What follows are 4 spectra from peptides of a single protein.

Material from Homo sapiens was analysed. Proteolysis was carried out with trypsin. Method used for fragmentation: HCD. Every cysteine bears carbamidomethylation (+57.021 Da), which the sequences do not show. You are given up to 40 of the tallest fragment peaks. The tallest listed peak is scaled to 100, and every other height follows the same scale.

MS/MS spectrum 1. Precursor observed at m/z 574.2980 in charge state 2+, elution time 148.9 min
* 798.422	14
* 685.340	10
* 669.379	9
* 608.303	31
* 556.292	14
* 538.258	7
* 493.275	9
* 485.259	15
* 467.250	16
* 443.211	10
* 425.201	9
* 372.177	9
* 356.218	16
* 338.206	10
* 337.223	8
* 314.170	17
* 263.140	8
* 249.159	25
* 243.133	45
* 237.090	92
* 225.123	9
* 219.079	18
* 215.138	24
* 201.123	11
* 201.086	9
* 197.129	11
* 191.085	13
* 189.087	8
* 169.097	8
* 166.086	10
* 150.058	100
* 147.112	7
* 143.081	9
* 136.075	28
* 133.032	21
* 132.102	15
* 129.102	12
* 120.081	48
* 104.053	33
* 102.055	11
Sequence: ELLELEALSM (confident)
Marked peaks:
* 798.422	14 <b7>
* 685.340	10 <n/a>
* 669.379	9 <n/a>
* 608.303	31 <n/a>
* 556.292	14 <n/a>
* 538.258	7 <n/a>
* 493.275	9 <n/a>
* 485.259	15 <b4>
* 467.250	16 <b4-H2O>
* 443.211	10 <int. ELEA>
* 425.201	9 <n/a>
* 372.177	9 <int. ELE>
* 356.218	16 <b3>
* 338.206	10 <b3-H2O>
* 337.223	8 <n/a>
* 314.170	17 <int. LEA>
* 263.140	8 <n/a>
* 249.159	25 <n/a>
* 243.133	45 <b2>
* 237.090	92 <y2>
* 225.123	9 <b2-H2O>
* 219.079	18 <y2-H2O>
* 215.138	24 <a2>
* 201.123	11 <int. LS>
* 201.086	9 <int. EA>
* 197.129	11 <n/a>
* 191.085	13 <n/a>
* 189.087	8 <n/a>
* 169.097	8 <n/a>
* 166.086	10 <n/a>
* 150.058	100 <y1>
* 147.112	7 <n/a>
* 143.081	9 <n/a>
* 136.075	28 <n/a>
* 133.032	21 <n/a>
* 132.102	15 <n/a>
* 129.102	12 <n/a>
* 120.081	48 <n/a>
* 104.053	33 <imm. M>
* 102.055	11 <a1>

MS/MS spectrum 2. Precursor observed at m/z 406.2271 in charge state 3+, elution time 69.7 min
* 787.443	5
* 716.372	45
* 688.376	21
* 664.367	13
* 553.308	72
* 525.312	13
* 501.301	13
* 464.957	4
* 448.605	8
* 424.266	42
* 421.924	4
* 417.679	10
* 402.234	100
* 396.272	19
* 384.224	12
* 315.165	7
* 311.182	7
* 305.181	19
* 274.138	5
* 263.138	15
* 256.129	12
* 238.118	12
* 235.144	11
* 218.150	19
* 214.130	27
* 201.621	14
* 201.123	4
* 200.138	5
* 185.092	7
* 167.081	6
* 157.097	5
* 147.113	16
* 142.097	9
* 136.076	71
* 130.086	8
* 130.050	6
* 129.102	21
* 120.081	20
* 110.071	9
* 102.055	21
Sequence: RGPLEYVPSAK (confident)
Marked peaks:
* 787.443	5 <n/a>
* 716.372	45 <b6>
* 688.376	21 <a6>
* 664.367	13 <y6>
* 553.308	72 <b5>
* 525.312	13 <a5>
* 501.301	13 <y5>
* 464.957	4 <n/a>
* 448.605	8 <n/a>
* 424.266	42 <b4>
* 421.924	4 <n/a>
* 417.679	10 <n/a>
* 402.234	100 <y4>
* 396.272	19 <a4>
* 384.224	12 <y4-H2O>
* 315.165	7 <n/a>
* 311.182	7 <b3>
* 305.181	19 <y3>
* 274.138	5 <n/a>
* 263.138	15 <int. YV>
* 256.129	12 <int. PSA>
* 238.118	12 <int. PSA-H2O>
* 235.144	11 <int. YV-CO>
* 218.150	19 <y2>
* 214.130	27 <b2>
* 201.621	14 <y4^2>
* 201.123	4 <y2-NH3>
* 200.138	5 <y2-H2O>
* 185.092	7 <int. PS>
* 167.081	6 <int. PS-H2O>
* 157.097	5 <int. PS-CO>
* 147.113	16 <y1>
* 142.097	9 <n/a>
* 136.076	71 <imm. Y>
* 130.086	8 <y1-NH3>
* 130.050	6 <n/a>
* 129.102	21 <y1-H2O>
* 120.081	20 <n/a>
* 110.071	9 <n/a>
* 102.055	21 <imm. E>

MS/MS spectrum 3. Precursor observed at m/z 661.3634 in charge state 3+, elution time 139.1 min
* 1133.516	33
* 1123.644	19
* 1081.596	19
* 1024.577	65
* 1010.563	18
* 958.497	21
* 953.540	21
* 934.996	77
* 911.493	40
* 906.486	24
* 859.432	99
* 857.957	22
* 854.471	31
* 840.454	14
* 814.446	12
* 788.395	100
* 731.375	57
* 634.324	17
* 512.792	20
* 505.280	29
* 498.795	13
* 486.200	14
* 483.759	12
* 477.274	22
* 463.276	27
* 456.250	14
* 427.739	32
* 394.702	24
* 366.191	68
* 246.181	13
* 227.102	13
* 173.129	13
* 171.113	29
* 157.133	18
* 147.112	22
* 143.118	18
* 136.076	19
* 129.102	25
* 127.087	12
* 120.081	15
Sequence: IGPSTIRDLAVAGPEMQVK (confident)
Marked peaks:
* 1133.516	33 <n/a>
* 1123.644	19 <b11>
* 1081.596	19 <n/a>
* 1024.577	65 <b10>
* 1010.563	18 <n/a>
* 958.497	21 <y9>
* 953.540	21 <b9>
* 934.996	77 <y18^2>
* 911.493	40 <n/a>
* 906.486	24 <y17^2>
* 859.432	99 <y8>
* 857.957	22 <y16^2>
* 854.471	31 <n/a>
* 840.454	14 <b8>
* 814.446	12 <y15^2>
* 788.395	100 <y7>
* 731.375	57 <y6>
* 634.324	17 <y5>
* 512.792	20 <b10^2>
* 505.280	29 <y4>
* 498.795	13 <n/a>
* 486.200	14 <int. PEMQ>
* 483.759	12 <n/a>
* 477.274	22 <b9^2>
* 463.276	27 <n/a>
* 456.250	14 <b5>
* 427.739	32 <n/a>
* 394.702	24 <y7^2>
* 366.191	68 <y6^2>
* 246.181	13 <y2>
* 227.102	13 <int. PE>
* 173.129	13 <n/a>
* 171.113	29 <b2>
* 157.133	18 <n/a>
* 147.112	22 <y1>
* 143.118	18 <a2>
* 136.076	19 <n/a>
* 129.102	25 <y1-H2O>
* 127.087	12 <n/a>
* 120.081	15 <n/a>

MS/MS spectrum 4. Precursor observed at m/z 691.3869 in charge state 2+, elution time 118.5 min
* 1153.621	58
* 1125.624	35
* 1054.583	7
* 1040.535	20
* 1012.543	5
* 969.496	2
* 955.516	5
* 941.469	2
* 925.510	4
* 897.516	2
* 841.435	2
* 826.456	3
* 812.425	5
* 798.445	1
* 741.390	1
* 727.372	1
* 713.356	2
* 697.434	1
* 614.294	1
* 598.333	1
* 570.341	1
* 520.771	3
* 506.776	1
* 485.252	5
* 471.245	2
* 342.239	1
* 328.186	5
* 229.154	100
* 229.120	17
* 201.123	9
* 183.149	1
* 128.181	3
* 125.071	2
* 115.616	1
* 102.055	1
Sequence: VEVVEERQAIPL (confident)
Marked peaks:
* 1153.621	58 <b10>
* 1125.624	35 <a10>
* 1054.583	7 <y9>
* 1040.535	20 <b9>
* 1012.543	5 <a9>
* 969.496	2 <b8>
* 955.516	5 <y8>
* 941.469	2 <n/a>
* 925.510	4 <n/a>
* 897.516	2 <n/a>
* 841.435	2 <b7>
* 826.456	3 <n/a>
* 812.425	5 <n/a>
* 798.445	1 <n/a>
* 741.390	1 <n/a>
* 727.372	1 <n/a>
* 713.356	2 <n/a>
* 697.434	1 <y6>
* 614.294	1 <n/a>
* 598.333	1 <n/a>
* 570.341	1 <n/a>
* 520.771	3 <b9^2>
* 506.776	1 <n/a>
* 485.252	5 <b8^2>
* 471.245	2 <n/a>
* 342.239	1 <y3>
* 328.186	5 <b3>
* 229.154	100 <y2>
* 229.120	17 <b2>
* 201.123	9 <a2>
* 183.149	1 <n/a>
* 128.181	3 <n/a>
* 125.071	2 <n/a>
* 115.616	1 <n/a>
* 102.055	1 <imm. E>

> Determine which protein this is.
Major vault protein (MVP, Q14764).

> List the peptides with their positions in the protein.
RGPLEYVPSAK (360-370), VEVVEERQAIPL (371-382), ELLELEALSM (705-714), IGPSTIRDLAVAGPEMQVK (802-820).

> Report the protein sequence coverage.
52 of 893 residues, which is 6%.